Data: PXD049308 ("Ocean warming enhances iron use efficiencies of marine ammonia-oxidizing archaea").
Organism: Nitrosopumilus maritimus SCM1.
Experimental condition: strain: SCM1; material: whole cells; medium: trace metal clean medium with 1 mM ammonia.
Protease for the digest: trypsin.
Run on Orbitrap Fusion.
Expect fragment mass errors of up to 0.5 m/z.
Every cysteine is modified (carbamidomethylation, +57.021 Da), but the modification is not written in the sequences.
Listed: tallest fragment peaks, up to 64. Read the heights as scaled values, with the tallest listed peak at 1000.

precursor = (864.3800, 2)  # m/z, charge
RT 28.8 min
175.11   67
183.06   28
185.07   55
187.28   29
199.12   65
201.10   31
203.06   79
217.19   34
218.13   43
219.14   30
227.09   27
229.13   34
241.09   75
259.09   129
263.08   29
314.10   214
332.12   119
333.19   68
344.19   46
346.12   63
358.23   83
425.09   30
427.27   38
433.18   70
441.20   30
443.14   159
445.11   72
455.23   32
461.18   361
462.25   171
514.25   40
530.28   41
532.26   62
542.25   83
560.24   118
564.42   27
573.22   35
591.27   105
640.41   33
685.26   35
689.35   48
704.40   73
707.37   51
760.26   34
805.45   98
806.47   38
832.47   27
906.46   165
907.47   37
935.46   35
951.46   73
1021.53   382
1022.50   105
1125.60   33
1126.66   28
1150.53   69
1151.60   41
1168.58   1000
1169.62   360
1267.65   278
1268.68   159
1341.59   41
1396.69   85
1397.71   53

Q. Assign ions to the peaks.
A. 218.13 = y2; 333.19 = y3; 462.25 = y4; 591.27 = y5; 704.40 = y6; 805.45 = y7; 906.46 = y8; 1021.53 = y9; 1168.58 = y10; 1267.65 = y11; 1396.69 = y12; 203.06 = b2; 332.12 = b3; 461.18 = b4; 560.24 = b5; 707.37 = b6; 201.10 = y2-NH3; 573.22 = y5-H2O; 1150.53 = y10-H2O; 185.07 = b2-H2O; 314.10 = b3-H2O; 443.14 = b4-H2O; 542.25 = b5-H2O; 689.35 = b6-H2O; 175.11 = a2; 433.18 = a4; 532.26 = a5; 806.47 = y7+i; 907.47 = y8+i; 1022.50 = y9+i; 1169.62 = y10+i; 1268.68 = y11+i; 1397.71 = y12+i

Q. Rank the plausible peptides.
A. DSEEVFDTTLEEDAK
Confidence in the match: confident